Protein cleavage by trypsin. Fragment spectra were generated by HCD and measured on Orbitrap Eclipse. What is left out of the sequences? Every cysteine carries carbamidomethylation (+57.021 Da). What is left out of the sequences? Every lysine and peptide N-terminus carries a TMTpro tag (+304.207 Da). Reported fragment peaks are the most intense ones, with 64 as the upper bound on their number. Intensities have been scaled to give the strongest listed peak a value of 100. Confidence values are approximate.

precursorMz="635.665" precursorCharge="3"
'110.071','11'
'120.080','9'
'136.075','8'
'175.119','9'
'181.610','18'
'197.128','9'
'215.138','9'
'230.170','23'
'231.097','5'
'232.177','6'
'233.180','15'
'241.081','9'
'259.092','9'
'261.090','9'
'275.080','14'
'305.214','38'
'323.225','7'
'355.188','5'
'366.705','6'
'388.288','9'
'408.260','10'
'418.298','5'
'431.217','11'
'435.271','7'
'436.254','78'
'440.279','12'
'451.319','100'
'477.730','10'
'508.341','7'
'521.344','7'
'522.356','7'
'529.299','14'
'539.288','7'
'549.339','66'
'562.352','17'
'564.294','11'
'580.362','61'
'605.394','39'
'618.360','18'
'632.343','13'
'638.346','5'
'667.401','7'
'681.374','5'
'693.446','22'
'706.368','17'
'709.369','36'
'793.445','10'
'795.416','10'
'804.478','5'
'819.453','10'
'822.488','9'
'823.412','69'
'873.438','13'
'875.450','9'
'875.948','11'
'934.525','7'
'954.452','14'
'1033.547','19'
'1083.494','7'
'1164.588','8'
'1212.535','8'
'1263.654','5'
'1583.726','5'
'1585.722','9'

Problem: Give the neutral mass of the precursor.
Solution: Multiplying (m/z − 1.00728) by 3 gives a neutral mass of 1903.973 Da.

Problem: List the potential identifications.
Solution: MICNMEELEK 99%

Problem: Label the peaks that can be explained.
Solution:
231.097 internal-EE-CO
241.081 internal-EE-H2O
259.092 internal-EE
261.090 internal-ME
275.080 internal-CN
305.214 cleaved tag
408.260 a1
436.254 b1
451.319 y1
521.344 a2
549.339 b2
562.352 y2-H2O
580.362 y2
681.374 a3
693.446 y3
709.369 b3
795.416 a4
804.478 y4-H2O
822.488 y4
823.412 b4
954.452 b5
1083.494 b6
1212.535 b7

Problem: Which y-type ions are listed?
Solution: y1, y2, y3 and y4.

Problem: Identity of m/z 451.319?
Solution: At m/z 451.319 the ion is y1, which denotes the last residue (K), charge 1+.